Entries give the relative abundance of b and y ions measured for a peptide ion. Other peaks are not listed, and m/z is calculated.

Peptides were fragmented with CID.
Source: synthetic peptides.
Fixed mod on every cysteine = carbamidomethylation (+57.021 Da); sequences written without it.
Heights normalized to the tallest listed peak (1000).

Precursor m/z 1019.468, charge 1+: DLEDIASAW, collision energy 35
434.203 20 "y4", 473.188 50 "b4", 586.272 50 "b5", 657.309 170 "b6", 744.341 230 "b7", 791.357 20 "y7",
815.378 1000 "b8"

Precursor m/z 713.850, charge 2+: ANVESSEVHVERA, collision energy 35
246.156 91 "y2", 285.156 73 "b3", 355.701 73 "y6 2+", 375.199 200 "y3", 414.198 73 "b4", 474.267 382 "y4",
477.220 36 "b9 2+", 501.230 55 "b5", 507.254 109 "y9 2+", 526.754 73 "b10 2+", 571.775 182 "y10 2+", 588.262 55 "b6",
591.275 18 "b11 2+", 611.326 1000 "y5", 621.310 636 "y11 2+", 669.326 709 "b12 2+", 678.331 527 "y12 2+", 816.373 164 "b8",
839.437 182 "y7", 926.469 382 "y8", 953.432 291 "b9", 1013.501 527 "y9", 1052.501 218 "b10", 1142.544 364 "y10",
1181.543 73 "b11", 1241.612 109 "y11"

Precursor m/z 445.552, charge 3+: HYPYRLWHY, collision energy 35
182.081 500 "y1", 199.595 20 "b3 2+", 253.113 40 "y3 2+", 301.130 430 "b2", 309.655 20 "y4 2+", 319.140 70 "y2",
359.177 50 "b5 2+", 387.706 10 "y5 2+", 398.182 40 "b3", 415.719 70 "b6 2+", 469.238 20 "y6 2+", 505.219 20 "y3",
508.759 140 "b7 2+", 517.764 750 "y7 2+", 561.246 20 "b4", 577.288 1000 "b8 2+", 599.296 320 "y8 2+", 618.303 10 "y4",
717.347 20 "b5", 1016.510 20 "b7"